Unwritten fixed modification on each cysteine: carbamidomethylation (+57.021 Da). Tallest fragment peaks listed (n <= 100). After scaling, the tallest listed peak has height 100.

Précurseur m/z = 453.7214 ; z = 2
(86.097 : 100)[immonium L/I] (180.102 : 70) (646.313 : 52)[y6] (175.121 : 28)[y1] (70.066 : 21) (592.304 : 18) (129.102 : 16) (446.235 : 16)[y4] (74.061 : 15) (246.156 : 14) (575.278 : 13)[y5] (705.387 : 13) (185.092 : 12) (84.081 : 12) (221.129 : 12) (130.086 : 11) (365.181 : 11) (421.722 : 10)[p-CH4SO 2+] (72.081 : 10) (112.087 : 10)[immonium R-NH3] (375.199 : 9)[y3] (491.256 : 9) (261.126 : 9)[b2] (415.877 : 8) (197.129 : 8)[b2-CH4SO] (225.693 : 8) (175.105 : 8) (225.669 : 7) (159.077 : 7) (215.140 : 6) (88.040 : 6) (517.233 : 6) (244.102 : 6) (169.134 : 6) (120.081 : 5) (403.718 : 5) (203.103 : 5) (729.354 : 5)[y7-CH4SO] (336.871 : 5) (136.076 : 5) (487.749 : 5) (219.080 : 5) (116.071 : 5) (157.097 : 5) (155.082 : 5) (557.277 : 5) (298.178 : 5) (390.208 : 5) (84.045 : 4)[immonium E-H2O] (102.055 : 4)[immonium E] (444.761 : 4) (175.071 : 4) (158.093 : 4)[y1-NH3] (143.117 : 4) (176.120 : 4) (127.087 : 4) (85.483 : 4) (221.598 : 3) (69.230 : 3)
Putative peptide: IM(+15.99)AEAAER
Match probability: 99%
Close rivals: nothing close
Calculated monoisotopic mass: 905.4277 Da
Precursor mass error: +0.6 ppm
Explained intensity: 40%

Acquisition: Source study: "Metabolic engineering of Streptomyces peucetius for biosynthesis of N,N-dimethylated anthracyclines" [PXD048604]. The material is from Streptomyces peucetius subsp. caesius. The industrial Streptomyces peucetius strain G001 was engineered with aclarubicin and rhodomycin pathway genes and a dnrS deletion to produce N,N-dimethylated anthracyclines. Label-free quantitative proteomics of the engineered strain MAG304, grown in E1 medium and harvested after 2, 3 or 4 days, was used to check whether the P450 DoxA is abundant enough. Biomass lysed in SDS buffer, chloroform-methanol precipitation, RapiGest, DTT/iodoacetamide, trypsin digestion, StageTip C18 desalting; nanoLC (HSS T3 C18) on Q Exactive HF, positive DDA, MaxQuant LFQ. The protein sample was treated with trypsin for digestion. Instrument: Q Exactive HF (fragmentation by HCD).